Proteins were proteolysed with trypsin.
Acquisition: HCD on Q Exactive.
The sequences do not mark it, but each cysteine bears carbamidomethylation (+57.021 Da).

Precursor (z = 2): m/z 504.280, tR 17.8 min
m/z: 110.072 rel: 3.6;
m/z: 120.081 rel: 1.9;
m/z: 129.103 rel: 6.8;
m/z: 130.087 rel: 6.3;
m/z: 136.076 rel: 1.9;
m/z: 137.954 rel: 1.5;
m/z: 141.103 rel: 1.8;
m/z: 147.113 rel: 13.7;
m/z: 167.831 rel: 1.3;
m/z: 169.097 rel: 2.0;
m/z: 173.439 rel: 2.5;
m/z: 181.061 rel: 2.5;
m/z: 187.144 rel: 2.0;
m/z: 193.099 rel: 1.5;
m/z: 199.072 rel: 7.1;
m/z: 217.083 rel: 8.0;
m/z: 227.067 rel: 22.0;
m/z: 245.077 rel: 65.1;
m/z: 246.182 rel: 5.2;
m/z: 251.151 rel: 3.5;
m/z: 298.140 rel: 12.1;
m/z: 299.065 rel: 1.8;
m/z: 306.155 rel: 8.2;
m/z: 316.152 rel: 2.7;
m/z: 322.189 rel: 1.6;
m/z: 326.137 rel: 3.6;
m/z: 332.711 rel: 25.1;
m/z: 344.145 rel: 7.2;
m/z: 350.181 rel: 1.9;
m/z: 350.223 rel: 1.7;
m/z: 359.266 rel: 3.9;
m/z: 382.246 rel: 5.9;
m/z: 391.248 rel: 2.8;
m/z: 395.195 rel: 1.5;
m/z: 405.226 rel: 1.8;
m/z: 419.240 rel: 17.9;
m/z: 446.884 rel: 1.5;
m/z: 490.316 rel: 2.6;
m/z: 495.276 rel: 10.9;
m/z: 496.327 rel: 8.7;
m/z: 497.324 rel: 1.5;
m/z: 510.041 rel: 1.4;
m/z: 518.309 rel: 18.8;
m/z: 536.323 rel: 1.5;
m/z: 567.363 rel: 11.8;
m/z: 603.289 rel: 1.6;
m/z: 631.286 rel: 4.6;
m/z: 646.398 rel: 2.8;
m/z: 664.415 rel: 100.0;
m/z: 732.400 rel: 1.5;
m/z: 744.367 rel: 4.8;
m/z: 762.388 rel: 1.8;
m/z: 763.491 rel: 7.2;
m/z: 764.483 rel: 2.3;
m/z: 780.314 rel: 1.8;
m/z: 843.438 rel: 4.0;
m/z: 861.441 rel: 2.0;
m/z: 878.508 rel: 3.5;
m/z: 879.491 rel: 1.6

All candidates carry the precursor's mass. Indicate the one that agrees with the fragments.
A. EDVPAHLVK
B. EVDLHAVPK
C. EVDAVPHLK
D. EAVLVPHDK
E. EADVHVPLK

A - EDVPAHLVK. Ion types: b and y; matched: 13 for A, 6 for B, 6 for C, 3 for D and 3 for E.

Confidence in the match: very high
Fragment annotation: y1 at 147.113, y2 at 246.182, y3 at 359.266, y4 at 496.327, y5 at 567.363, y6 at 664.415, y6++ at 332.711, y7 at 763.491, y7++ at 382.246, y8 at 878.508, b2 at 245.077, b3 at 344.145, b8 at 861.441, y1-H2O at 129.103, y1-NH3 at 130.087, b2-H2O at 227.067, b3-H2O at 326.137, b6-H2O at 631.286, b7-H2O at 744.367, b8-H2O at 843.438, a2 at 217.083, a3 at 316.152, p-H2O++ at 495.276, int PA-CO at 141.103, int PA at 169.097, int HL at 251.151, int PAH at 306.155, int AHL at 322.189, int VPAH at 405.226, int PAHL at 419.240, int PAHLV at 518.309, H immonium at 110.072